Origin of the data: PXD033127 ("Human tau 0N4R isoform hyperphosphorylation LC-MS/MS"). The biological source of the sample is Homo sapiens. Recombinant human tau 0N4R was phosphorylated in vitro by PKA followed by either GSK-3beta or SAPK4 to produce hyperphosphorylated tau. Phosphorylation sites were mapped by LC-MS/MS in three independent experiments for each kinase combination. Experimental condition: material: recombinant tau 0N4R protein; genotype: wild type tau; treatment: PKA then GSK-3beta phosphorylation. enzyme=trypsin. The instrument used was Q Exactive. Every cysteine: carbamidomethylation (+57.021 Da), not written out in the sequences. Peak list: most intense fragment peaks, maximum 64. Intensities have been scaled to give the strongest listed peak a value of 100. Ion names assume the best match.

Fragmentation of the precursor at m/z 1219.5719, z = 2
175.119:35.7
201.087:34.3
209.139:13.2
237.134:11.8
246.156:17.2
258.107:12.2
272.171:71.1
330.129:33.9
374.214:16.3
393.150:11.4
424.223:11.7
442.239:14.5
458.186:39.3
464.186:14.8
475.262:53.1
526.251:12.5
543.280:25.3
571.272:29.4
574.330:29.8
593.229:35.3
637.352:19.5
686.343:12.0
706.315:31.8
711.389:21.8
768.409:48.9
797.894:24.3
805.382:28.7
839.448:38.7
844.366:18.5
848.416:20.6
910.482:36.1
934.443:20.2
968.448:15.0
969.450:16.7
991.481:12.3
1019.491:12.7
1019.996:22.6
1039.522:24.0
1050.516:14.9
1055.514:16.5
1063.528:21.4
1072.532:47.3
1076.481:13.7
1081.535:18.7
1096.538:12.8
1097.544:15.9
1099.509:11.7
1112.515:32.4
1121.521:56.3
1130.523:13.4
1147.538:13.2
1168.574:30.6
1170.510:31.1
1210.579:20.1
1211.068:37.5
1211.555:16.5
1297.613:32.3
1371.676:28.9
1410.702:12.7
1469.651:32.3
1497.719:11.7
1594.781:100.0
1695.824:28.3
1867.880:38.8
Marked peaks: no assignments
ID: not identified